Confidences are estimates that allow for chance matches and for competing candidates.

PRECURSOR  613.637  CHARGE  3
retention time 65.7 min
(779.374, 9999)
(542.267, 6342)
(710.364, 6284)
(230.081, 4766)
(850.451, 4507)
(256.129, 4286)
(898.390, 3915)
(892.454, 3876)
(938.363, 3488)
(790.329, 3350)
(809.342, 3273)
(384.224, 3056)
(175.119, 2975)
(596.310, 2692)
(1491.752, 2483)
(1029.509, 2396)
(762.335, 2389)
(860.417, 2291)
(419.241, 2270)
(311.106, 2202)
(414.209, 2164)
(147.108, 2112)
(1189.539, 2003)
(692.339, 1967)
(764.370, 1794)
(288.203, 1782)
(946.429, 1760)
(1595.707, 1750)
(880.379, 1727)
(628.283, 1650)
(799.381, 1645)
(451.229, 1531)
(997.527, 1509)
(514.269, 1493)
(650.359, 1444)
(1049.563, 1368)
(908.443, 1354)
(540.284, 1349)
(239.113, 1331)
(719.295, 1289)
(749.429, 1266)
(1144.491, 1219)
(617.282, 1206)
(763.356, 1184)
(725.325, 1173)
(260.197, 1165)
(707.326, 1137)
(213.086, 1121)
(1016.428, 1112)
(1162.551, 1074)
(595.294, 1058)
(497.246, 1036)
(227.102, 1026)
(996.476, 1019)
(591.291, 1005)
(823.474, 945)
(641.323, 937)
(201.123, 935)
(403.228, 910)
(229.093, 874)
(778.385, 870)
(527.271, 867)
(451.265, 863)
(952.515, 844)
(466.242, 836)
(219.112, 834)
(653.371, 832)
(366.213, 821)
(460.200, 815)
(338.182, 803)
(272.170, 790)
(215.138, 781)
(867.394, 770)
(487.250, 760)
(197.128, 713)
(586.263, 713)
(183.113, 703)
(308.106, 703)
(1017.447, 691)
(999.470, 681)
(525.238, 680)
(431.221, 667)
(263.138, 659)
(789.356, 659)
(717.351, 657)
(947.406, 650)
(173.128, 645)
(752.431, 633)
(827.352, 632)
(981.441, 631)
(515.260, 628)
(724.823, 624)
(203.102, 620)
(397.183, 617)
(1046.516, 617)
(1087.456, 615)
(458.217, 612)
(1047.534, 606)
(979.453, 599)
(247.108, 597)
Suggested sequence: RWDTC[Carbamidomethyl]APEAVLHAAGGK
Reliability: probable
Molecular formula: C79H123N25O24S
Theoretical neutral mass: 1837.8894 Da
Backbone bonds with an ion: 9 of 16
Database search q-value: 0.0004
Protein match: 3'(2'),5'-bisphosphate nucleotidase 1 (g.39801, A0A1B6F288)
Location: 72-88
Precursor neutral mass: 1837.889 Da
Residues whose order the peaks leave open: R1-D3, T4-C5, A13-K17
Peak labels:
403.228 y5
540.284 y6
653.371 y7
752.431 y8
823.474 y9
952.515 y10
1049.563 y11
458.217 b3
719.295 b5
790.329 b6
1016.428 b8
1087.456 b9
762.335 a6

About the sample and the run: Conditions of this sample: organism: Cuerna striata; material: spermatostyles (pooled from several males); extract: SDS-PAGE gel slice, in-gel tryptic digest; fraction: gel slice 3. Enzyme: trypsin. Instrument of acquisition: Orbitrap Fusion Lumos.